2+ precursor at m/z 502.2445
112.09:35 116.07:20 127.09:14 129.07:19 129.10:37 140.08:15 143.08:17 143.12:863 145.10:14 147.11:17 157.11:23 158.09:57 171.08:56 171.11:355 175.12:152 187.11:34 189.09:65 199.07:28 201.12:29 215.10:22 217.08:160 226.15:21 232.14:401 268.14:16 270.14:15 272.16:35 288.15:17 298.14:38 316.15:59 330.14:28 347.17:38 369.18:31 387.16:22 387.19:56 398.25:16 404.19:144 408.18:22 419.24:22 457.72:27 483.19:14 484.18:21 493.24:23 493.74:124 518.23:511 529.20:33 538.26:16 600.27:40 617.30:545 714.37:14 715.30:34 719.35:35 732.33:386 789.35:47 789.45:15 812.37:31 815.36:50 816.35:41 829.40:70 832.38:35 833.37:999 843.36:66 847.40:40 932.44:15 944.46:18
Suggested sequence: AVTDVNGDGR (very high)
Mods: none
Formula: C39H66N14O17
Calculated monoisotopic mass: 1002.4730 Da
Error: +1.4 ppm
Share of listed intensity explained: 86%
Bond coverage: 9 of 9
Protein: Integrin alpha-IIb (ITGA2B, P08514)
Position in protein: 325-334
Taxon: Homo sapiens
Neutral mass: 1002.474 Da
Ions assigned:
y8: 833.37
a2: 143.12
y6: 617.30
y5: 518.23
y2: 232.14
y7: 732.33
b2: 171.11
internal TD: 217.08
y1: 175.12
y4: 404.19
internal TD-CO: 189.09
internal VTD: 316.15
y1-NH3: 158.09
b4: 387.19
y8-H2O: 815.36
y8-NH3: 816.35
y6-NH3: 600.27
y3: 347.17
internal VTD-H2O: 298.14
imm(R-NH3): 112.09
b3: 272.16
y7-NH3: 715.30
internal DV-CO: 187.11
b4-H2O: 369.18
internal VT: 201.12
internal TD-H2O: 199.07
y3-NH3: 330.14
y9-H2O^2: 457.72
y1-H2O: 157.11
precursor-H2O^2: 493.24
y8-H2O^2: 408.18
y4-NH3: 387.16
internal DV: 215.10
y9: 932.44

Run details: The biological source of the sample is Homo sapiens. Sample conditions: clinical group: histologically normal; time: adult; material: platelets; extract: SDS-PAGE gel protein fractionation; method: gel fractionation, LTQ Orbitrap Elite; fraction: 18. Fragmented by HCD.